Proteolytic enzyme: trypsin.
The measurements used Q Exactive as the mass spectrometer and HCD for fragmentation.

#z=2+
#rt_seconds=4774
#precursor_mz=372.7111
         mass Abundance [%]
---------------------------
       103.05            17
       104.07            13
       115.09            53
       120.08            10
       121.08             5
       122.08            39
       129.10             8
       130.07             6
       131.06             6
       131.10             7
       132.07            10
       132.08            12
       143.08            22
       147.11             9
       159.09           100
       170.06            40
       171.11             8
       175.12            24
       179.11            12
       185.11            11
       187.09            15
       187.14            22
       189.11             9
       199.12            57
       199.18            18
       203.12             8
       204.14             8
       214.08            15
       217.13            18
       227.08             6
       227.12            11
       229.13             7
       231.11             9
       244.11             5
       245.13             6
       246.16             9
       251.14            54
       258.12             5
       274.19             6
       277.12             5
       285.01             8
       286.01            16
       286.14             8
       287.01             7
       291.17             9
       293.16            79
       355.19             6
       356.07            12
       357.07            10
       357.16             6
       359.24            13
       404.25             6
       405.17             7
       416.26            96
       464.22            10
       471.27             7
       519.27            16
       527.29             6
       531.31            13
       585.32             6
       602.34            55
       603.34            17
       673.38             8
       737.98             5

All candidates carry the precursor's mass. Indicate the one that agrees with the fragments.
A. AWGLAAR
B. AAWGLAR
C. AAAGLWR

Candidate B. Per candidate, the matched b and y ions number 4 for A, 7 for B and 5 for C.

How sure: confident
Fragment ions:
y(1): 175.12
y(2): 246.16
y(3): 359.24
y(4): 416.26
y(5): 602.34
y(6): 673.38
b(2): 143.08
y(2)-NH3: 229.13
y(5)-NH3: 585.32
y(5)-NH3++: 293.16
a(2): 115.09
GL internal: 171.11
WG internal: 244.11
AW internal: 258.12
imm(W): 159.09